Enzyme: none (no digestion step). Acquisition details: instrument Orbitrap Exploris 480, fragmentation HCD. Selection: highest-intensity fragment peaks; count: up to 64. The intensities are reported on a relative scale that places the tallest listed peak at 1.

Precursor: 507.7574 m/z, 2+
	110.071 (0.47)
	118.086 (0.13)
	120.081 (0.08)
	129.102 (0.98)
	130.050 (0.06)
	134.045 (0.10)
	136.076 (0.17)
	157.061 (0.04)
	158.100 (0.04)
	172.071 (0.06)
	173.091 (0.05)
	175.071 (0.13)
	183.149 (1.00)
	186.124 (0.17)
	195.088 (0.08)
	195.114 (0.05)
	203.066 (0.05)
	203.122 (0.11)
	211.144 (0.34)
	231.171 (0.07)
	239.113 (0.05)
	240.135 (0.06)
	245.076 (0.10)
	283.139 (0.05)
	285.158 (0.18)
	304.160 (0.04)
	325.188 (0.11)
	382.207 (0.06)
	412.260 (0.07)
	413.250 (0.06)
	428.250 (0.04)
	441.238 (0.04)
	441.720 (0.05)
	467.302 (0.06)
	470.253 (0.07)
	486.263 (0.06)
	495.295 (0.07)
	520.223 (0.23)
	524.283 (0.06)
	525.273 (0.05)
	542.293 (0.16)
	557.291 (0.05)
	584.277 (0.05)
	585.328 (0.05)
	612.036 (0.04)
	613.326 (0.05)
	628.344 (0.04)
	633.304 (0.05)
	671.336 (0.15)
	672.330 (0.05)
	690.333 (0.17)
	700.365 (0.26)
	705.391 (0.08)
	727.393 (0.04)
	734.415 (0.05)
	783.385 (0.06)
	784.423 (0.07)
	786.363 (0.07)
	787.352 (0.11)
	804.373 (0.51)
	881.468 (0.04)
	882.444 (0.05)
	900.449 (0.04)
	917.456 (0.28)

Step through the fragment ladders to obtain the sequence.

Taking the precursor at m/z 507.7574 with its charge of 2+, we get a neutral mass of 1013.500 Da.

With water plus a proton (19.018) as the starting point, the y ladder from the C-terminus reads:
y1 134.045: +115.027 = D
y? 520.223: +386.178 = an open gap
y? 633.304: +113.081 = L/I
y? 690.333: +57.029 = G
y? 804.373: +114.040 = N
y? 917.456: +113.083 = L/I
Delta (MH+ - last y): 97.05 = P

Beginning at a proton (1.007), read the b ions from the N-terminus:
b2 211.144: +210.137 = perhaps L/I + P (order unknown)
b3 325.188: +114.044 = N
b4 382.207: +57.019 = G
b5 495.295: +113.088 = L/I
b? 881.468: +386.173 = an open gap
Step from the last b ion to MH+ less water: 115.03 = D

That gives PLNGL[gap 386.173]D; these steps do not settle the rest. Mass does not tell L from I, so L stands for either.

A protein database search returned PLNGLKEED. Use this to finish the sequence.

The gap of 386.173 is KEE, calculated 386.180.
Total: 1013.503 Da calculated, 1013.500 Da from the precursor.

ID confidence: very strong
Matched peaks: a2 at 183.149 | y7 at 804.373 | b2 at 211.144 | y8 at 917.456 | y4 at 520.223 | int(LNG) at 285.158 | y6 at 690.333 | b3 at 325.188 | y7-17 at 787.352 | y2-18 at 245.076 | y1 at 134.045 | b5 at 495.295 | y7-18 at 786.363 | b4 at 382.207 | int(NG) at 172.071 | int(NGLK) at 413.250 | y5 at 633.304 | y6-18 at 672.330 | b7-18 at 734.415 | int(GLKE) at 428.250 | b8^2+ at 441.238 | b8 at 881.468